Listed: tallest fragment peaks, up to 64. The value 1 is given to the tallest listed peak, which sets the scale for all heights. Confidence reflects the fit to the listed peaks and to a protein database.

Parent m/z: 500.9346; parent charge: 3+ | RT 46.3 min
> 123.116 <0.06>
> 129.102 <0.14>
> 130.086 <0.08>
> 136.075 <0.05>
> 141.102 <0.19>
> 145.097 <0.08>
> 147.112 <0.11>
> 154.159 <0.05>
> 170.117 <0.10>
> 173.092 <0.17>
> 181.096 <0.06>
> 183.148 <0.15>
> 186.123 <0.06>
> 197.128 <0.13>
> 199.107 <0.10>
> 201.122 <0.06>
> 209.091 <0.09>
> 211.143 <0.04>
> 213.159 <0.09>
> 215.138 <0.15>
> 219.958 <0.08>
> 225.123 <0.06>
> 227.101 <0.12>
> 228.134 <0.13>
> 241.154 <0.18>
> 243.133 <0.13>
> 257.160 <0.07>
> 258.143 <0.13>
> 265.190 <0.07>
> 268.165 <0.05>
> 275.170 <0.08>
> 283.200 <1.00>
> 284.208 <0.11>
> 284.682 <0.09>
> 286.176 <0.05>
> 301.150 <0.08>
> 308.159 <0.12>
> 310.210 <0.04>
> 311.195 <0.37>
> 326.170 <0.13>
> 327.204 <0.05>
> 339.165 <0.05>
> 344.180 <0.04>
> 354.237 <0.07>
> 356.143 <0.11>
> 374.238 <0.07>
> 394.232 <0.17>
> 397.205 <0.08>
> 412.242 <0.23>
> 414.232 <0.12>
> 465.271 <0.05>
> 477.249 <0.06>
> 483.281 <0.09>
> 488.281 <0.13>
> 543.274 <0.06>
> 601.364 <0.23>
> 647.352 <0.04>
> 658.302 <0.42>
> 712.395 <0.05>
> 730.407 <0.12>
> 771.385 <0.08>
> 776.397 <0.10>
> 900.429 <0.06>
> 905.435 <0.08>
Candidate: K(cam)DIEDLELNVQK
Certainty: likely
Close rivals: (cam)-KDIEDLELNVQK (unlikely)
Too few site-determining ions to place the modification firmly.
Matched peaks for the leading candidate:
147.112  y1 +K
275.170  y2 +Q
374.238  y3 +V
488.281  y4 +N
601.364  y5 +L
730.407  y6 +E
301.150  b2 +K(cam)D
414.232  b3 +I
543.274  b4 +E
658.302  b5 +D
771.385  b6 +L
900.429  b7 +E
129.102  y1-H2O
130.086  y1-NH3
257.160  y2-H2O
258.143  y2-NH3
712.395  y6-H2O
397.205  b3-NH3
199.107  b3-NH3²⁺
327.204  internal LNV

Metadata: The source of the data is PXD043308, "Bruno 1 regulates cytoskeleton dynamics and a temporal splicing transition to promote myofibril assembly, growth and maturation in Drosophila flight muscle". In terms of species, the sample is from Drosophila melanogaster. Protein digestion was performed with trypsin. Fragment spectra were generated by HCD and measured on Q Exactive HF.